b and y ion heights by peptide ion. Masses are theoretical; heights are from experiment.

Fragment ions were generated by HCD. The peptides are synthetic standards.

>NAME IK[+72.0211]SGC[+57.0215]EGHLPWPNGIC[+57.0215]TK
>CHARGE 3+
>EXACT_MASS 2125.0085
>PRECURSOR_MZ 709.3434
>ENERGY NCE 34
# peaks
147.11 -> I=56 [y1]
201.12 -> I=20 [b3²⁺]
248.16 -> I=25 [y2]
314.21 -> I=100 [b2]
401.24 -> I=28 [b3]

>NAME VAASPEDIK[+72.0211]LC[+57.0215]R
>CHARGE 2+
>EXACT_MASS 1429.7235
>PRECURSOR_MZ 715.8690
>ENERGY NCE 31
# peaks
171.11 -> I=100 [b2]
175.12 -> I=43 [y1]
242.15 -> I=47 [b3]
329.18 -> I=34 [b4]
426.23 -> I=15 [b5]
551.78 -> I=1 [y8²⁺]
555.28 -> I=12 [b6]
630.82 -> I=8 [y10²⁺]
983.50 -> I=1 [b9]
1102.56 -> I=1 [y8]

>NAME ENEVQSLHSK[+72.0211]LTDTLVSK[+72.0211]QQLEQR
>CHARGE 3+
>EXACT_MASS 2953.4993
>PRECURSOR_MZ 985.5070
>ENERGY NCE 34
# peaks
175.12 -> I=26 [y1]
244.09 -> I=15 [b2]
303.18 -> I=33 [y2]
373.14 -> I=12 [b3]
432.22 -> I=33 [y3]
472.20 -> I=9 [b4]
545.30 -> I=22 [y4]
673.36 -> I=22 [y5]
801.42 -> I=41 [y6]
827.90 -> I=6 [b14²⁺]
937.44 -> I=7 [b8]
1001.54 -> I=24 [y7]
1024.47 -> I=7 [b9]
1088.57 -> I=100 [y8]
1187.64 -> I=62 [y9]
1224.59 -> I=11 [b10]
1300.72 -> I=14 [y10]
1337.67 -> I=11 [b11]
1401.77 -> I=9 [y11]

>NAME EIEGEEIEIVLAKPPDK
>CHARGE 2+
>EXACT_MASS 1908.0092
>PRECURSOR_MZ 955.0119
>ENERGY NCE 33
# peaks
147.11 -> I=4 [y1]
243.13 -> I=15 [b2]
262.14 -> I=3 [y2]
359.19 -> I=8 [y3]
372.18 -> I=10 [b3]
429.20 -> I=5 [b4]
456.25 -> I=100 [y4]
558.24 -> I=11 [b5]
584.34 -> I=18 [y5]
655.38 -> I=13 [y6]
687.28 -> I=16 [b6]
768.46 -> I=21 [y7]
800.37 -> I=7 [b7]
867.53 -> I=17 [y8]
929.41 -> I=9 [b8]
980.61 -> I=12 [y9]
1042.49 -> I=3 [b9]
1109.66 -> I=21 [y10]
1141.56 -> I=3 [b10]
1222.74 -> I=8 [y11]
1351.78 -> I=5 [y12]
1480.83 -> I=2 [y13]
1537.85 -> I=3 [y14]
1666.89 -> I=2 [y15]

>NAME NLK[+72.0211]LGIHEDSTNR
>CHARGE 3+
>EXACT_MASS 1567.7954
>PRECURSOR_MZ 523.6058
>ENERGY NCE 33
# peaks
175.12 -> I=20 [y1]
228.13 -> I=13 [b2]
289.16 -> I=5 [y2]
390.21 -> I=4 [y3]
428.25 -> I=23 [b3]
429.69 -> I=100 [y7²⁺]
477.24 -> I=41 [y4]
486.23 -> I=12 [y8²⁺]
514.74 -> I=59 [y9²⁺]
541.33 -> I=2 [b4]
571.28 -> I=83 [y10²⁺]
592.27 -> I=40 [y5]
598.36 -> I=1 [b5]
671.34 -> I=95 [y11²⁺]
721.31 -> I=74 [y6]
727.88 -> I=5 [y12²⁺]
858.37 -> I=74 [y7]
971.45 -> I=10 [y8]
1028.48 -> I=47 [y9]
1141.56 -> I=12 [y10]

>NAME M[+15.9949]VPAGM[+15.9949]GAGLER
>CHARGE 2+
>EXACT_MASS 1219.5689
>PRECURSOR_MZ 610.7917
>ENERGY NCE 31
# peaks
175.12 -> I=11 [y1]
247.11 -> I=26 [b2]
304.16 -> I=3 [y2]
344.16 -> I=2 [b3]
403.69 -> I=1 [y8²⁺]
415.20 -> I=1 [b4]
417.25 -> I=1 [y3]
439.21 -> I=2 [y9²⁺]
472.22 -> I=1 [b5]
474.27 -> I=4 [y4]
487.74 -> I=100 [y10²⁺]
537.27 -> I=1 [y11²⁺]
545.30 -> I=3 [y5]
602.33 -> I=11 [y6]
619.26 -> I=1 [b6]
749.36 -> I=2 [y7]
806.38 -> I=20 [y8]
877.42 -> I=12 [y9]
974.47 -> I=76 [y10]
1073.54 -> I=1 [y11]

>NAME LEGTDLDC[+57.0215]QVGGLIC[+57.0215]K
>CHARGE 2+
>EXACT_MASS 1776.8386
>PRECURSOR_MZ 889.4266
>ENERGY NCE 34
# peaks
147.11 -> I=18 [y1]
243.13 -> I=42 [b2]
300.16 -> I=12 [b3]
307.14 -> I=95 [y2]
401.20 -> I=5 [b4]
420.23 -> I=26 [y3]
516.23 -> I=15 [b5]
533.31 -> I=6 [y4]
590.33 -> I=18 [y5]
647.35 -> I=100 [y6]
744.34 -> I=5 [b7]
746.42 -> I=32 [y7]
874.48 -> I=12 [y8]
1032.43 -> I=4 [b9]
1034.51 -> I=38 [y9]
1149.54 -> I=55 [y10]
1262.62 -> I=21 [y11]
1377.65 -> I=23 [y12]
1478.70 -> I=4 [y13]
1535.72 -> I=20 [y14]

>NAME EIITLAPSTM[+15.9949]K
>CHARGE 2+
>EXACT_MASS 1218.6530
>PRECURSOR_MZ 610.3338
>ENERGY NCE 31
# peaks
147.11 -> I=15 [y1]
243.13 -> I=4 [b2]
290.14 -> I=1 [y5²⁺]
294.15 -> I=11 [y2]
325.66 -> I=1 [y6²⁺]
395.20 -> I=8 [y3]
482.23 -> I=5 [y4]
489.27 -> I=1 [y9²⁺]
579.28 -> I=100 [y5]
650.32 -> I=54 [y6]
763.40 -> I=40 [y7]
864.45 -> I=4 [y8]

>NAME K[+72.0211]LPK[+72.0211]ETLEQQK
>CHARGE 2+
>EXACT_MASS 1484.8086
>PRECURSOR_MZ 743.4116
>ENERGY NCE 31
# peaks
147.11 -> I=8 [y1]
275.17 -> I=3 [y2]
314.21 -> I=22 [b2]
403.23 -> I=2 [y3]
411.26 -> I=2 [b3]
532.27 -> I=11 [y4]
538.29 -> I=5 [y8²⁺]
542.30 -> I=1 [b8²⁺]
586.81 -> I=100 [y9²⁺]
611.38 -> I=1 [b4]
643.35 -> I=4 [y10²⁺]
645.36 -> I=7 [y5]
670.36 -> I=2 [b10²⁺]
740.42 -> I=1 [b5]
746.40 -> I=9 [y6]
841.47 -> I=1 [b6]
875.45 -> I=13 [y7]
954.55 -> I=1 [b7]
1075.56 -> I=9 [y8]
1083.59 -> I=1 [b8]
1172.62 -> I=82 [y9]
1285.70 -> I=1 [y10]